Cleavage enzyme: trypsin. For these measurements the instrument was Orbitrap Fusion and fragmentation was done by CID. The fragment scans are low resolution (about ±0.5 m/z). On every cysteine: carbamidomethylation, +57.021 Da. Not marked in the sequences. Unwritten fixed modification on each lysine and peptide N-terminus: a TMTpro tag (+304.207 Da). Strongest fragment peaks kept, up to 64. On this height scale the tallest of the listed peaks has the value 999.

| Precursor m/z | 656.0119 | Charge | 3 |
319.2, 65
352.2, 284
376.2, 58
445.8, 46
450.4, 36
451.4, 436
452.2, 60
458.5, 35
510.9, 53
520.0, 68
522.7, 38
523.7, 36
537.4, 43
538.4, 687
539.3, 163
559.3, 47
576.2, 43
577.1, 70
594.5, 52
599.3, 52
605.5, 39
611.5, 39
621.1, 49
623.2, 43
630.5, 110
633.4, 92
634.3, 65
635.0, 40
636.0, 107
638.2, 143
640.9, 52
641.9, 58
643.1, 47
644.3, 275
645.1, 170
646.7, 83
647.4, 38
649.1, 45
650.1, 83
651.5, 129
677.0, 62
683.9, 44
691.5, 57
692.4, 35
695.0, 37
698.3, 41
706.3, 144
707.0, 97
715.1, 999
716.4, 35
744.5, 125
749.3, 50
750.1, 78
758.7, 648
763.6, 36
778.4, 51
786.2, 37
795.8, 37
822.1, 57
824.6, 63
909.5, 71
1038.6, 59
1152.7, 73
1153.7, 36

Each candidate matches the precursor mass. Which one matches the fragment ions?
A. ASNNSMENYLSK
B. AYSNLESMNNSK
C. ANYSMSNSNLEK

Result: A, ASNNSMENYLSK. Totals of matched b and y ions: 14 for A, 5 for B and 3 for C.

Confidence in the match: 99%
Interpreted peaks: b1 at 376.2, y1 at 451.4, y1 isotope at 452.2, y2 at 538.4, y2 isotope at 539.3, b3-H2O at 559.3, y3-H2O at 633.4, y8 2+ at 638.2, precursor-H2O 3+ at 650.1, y3 at 651.5, b4 at 691.5, b10-H2O 2+ or b10-NH3 2+ at 706.3, b10 2+ at 715.1, b11 2+ at 758.7, b5 at 778.4, b6 at 909.5, b7 at 1038.6, b8 at 1152.7, b8 isotope at 1153.7